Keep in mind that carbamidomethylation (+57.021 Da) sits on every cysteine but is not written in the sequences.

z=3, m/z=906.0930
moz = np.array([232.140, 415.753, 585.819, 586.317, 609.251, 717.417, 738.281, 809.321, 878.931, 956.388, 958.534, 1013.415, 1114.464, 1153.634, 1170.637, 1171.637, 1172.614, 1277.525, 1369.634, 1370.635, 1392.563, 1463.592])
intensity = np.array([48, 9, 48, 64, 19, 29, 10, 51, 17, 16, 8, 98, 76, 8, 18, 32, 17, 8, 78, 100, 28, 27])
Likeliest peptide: LLKDNGVDAVEVADYTGFAEMMDGR
Confidence: very likely
Other possibilities: none found
Modifications: none
Elemental formula: C116H182N30O41S2
Calculated monoisotopic mass: 2715.2520 Da
Precursor mass error: +1.9 ppm
Species: Pseudomonas putida
Residues whose order the peaks leave open: L1-V12, M21-D23, G24-R25
Labelled peaks: [(232.14, "y2"), (609.25, "y5"), (738.28, "y6"), (809.32, "y7"), (956.39, "y8"), (1013.42, "y9"), (1114.46, "y10"), (1277.53, "y11"), (1392.56, "y12"), (1463.59, "y13")]

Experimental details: The origin of the sample is Pseudomonas putida KT2440. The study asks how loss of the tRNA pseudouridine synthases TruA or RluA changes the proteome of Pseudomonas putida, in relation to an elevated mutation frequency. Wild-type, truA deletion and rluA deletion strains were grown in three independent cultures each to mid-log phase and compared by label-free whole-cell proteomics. Sample details: strain: PaW85 (KT2440 isogenic); material: whole cells; genotype: rluA deletion; medium: M9 glucose + casamino acids; time: mid-log phase. The protease here was trypsin. The experiment used LTQ Orbitrap XL as its mass spectrometer.